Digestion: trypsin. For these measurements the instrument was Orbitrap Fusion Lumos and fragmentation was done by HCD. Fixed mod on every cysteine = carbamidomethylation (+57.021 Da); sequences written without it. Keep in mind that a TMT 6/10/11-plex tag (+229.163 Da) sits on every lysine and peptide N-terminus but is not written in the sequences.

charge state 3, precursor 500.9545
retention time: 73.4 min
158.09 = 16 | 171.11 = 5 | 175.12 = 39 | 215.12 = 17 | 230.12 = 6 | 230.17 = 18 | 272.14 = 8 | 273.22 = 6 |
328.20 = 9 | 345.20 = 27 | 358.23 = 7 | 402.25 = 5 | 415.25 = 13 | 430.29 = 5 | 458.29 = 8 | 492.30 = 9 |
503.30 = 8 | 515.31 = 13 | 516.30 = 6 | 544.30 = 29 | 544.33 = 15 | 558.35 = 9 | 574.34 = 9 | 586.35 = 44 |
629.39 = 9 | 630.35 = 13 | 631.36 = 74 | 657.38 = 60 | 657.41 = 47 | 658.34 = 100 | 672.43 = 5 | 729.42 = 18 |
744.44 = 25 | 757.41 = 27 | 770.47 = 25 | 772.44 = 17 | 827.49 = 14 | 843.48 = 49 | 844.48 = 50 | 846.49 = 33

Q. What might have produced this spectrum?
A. {"GAGENVIGATINR": "very strong"}

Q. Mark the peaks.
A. 158.09 -> y1-NH3; 171.11 -> internal IG; 175.12 -> y1; 230.12 -> internal GAT; 230.17 -> tag ion; 272.14 -> y2-NH3; 358.23 -> b2; 402.25 -> y3; 415.25 -> b3; 503.30 -> y4; 516.30 -> a4; 544.30 -> b4; 574.34 -> y5; 630.35 -> a5; 631.36 -> y6; 658.34 -> b5; 729.42 -> a6; 744.44 -> y7; 757.41 -> b6

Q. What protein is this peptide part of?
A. Copper-exporting P-type ATPase (Dhaf_3727, B8FRI3), residues 522 to 534.

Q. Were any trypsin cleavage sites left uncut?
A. No missed sites.

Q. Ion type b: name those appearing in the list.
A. b2, b3, b4, b5 and b6.

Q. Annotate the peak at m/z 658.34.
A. The peak at m/z 658.34 is assigned to b5, which represents the first 5 residues (GAGEN), charge 1+.